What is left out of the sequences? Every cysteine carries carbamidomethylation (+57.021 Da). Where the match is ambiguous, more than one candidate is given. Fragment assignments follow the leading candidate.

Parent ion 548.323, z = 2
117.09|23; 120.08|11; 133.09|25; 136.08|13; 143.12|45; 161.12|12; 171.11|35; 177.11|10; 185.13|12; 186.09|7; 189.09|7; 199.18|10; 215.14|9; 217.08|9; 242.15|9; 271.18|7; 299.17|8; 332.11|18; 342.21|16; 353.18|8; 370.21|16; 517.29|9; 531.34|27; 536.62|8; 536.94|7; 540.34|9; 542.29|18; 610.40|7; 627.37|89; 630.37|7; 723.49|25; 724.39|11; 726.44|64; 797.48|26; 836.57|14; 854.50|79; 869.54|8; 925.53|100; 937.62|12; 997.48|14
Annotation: a2 = 143.12, b2 = 171.11, y1 = 185.13, int(SE-CO) = 189.09, int(SE) = 217.08, b3 = 242.15, a4 = 271.18, b4 = 299.17, a5 = 342.21, b5 = 370.21, y4 = 540.34, y5 = 627.37, y6 = 726.44, y7 = 797.48, y8 = 854.50, y9 = 925.53
ID: GLAGAVSELLR(+10), 99%
Monoisotopic mass: 1094.6323 Da | Cleavages seen: 7 of 10 | Residues the ladder does not order: G1-L2, E8-L10

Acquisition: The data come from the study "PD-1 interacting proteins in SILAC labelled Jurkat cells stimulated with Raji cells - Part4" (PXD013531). Organism: Homo sapiens. Experimental condition: strain: Jurkat T cells with heavy-labelled Raji B cells; material: PD-1-OST affinity-purified complexes from cell lysate; extract: Strep-Tactin affinity purification. The peptides come from proteins digested with trypsin. MS/MS acquired on Orbitrap Fusion Lumos. Where isotope peaks gave a fragment's charge, it was converted to its singly charged m/z.